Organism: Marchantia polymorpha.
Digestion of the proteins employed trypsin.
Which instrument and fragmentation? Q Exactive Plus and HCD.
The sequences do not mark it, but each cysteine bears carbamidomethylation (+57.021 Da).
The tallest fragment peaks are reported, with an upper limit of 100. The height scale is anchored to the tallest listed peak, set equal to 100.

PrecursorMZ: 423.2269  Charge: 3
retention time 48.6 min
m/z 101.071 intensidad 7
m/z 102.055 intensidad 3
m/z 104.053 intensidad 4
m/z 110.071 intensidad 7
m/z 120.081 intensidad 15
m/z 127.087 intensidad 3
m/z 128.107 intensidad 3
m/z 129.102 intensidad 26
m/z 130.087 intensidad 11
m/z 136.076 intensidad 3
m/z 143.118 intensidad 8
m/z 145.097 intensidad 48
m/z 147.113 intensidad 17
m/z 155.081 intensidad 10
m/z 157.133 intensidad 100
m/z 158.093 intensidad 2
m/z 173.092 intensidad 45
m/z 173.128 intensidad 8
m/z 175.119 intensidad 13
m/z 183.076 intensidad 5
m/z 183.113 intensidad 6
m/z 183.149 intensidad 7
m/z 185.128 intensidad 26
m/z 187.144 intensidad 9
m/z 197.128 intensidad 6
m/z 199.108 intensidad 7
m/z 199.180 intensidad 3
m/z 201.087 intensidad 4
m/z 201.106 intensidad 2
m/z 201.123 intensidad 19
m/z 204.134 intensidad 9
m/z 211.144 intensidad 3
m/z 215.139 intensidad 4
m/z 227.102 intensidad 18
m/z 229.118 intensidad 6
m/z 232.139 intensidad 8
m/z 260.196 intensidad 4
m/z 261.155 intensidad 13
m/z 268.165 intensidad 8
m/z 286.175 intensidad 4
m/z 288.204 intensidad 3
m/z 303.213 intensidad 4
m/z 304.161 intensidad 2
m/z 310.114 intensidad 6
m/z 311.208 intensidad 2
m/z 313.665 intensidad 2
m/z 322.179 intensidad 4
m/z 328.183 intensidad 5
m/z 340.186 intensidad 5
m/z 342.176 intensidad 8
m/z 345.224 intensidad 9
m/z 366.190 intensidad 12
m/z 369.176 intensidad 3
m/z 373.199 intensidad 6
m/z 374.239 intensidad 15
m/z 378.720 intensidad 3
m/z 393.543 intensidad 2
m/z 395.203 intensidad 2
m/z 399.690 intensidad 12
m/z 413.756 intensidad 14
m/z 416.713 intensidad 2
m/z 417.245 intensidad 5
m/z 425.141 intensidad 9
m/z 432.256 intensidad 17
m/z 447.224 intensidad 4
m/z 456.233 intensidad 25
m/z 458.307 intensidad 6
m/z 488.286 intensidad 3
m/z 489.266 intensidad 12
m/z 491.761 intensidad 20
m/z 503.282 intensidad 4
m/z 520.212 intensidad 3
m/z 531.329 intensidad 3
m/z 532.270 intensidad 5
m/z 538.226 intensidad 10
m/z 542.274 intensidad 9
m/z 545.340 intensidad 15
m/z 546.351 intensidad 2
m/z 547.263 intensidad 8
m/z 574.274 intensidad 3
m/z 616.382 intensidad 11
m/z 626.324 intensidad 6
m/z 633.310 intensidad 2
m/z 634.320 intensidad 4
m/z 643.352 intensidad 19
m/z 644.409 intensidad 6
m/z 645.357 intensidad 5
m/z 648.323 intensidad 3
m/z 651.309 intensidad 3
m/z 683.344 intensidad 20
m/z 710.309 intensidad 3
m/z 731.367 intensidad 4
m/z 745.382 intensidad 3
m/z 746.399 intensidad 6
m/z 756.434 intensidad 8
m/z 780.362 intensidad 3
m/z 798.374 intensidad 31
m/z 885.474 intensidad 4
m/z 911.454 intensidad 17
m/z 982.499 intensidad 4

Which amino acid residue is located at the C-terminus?
Lysine, symbol K.

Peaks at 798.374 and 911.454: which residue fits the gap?
gap=113.080; residue=leucine or isoleucine (L/I); residue mass=113.084

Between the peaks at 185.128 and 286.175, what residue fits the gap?
The spacing of 101.047 matches threonine (T), whose residue mass is 101.048.

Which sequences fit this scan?
ALTALDGHDIGGK
Chance of being right: 99%

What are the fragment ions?
157.133 → a2
145.097 → TA-CO internal
173.092 → TA internal
798.374 → y8
185.128 → b2
129.102 → y1-H2O
456.233 → y9^2
683.344 → y7
201.123 → LD-CO internal
911.454 → y9
147.113 → y1
374.239 → y4
261.155 → y3
399.690 → y8^2
489.266 → y5
130.087 → y1-NH3
155.081 → TA-H2O internal
204.134 → y2
542.274 → y11^2
425.141 → DGHD internal
187.144 → LT-CO internal
342.176 → y7^2
268.165 → b3-H2O
110.071 → immonium H
229.118 → LD internal
626.324 → y6
197.128 → LT-H2O internal
310.114 → DGH internal
447.224 → y9-H2O^2
215.139 → LT internal
982.499 → y10
286.175 → b3
780.362 → y8-H2O
313.665 → y6^2

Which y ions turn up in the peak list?
y1, y2, y3, y4, y5, y6, y7, y8, y9, y10 and y11.

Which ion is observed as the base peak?
m/z 157.133 is assigned as a2, that is, the first 2 residues (AL), charge 1+, minus CO.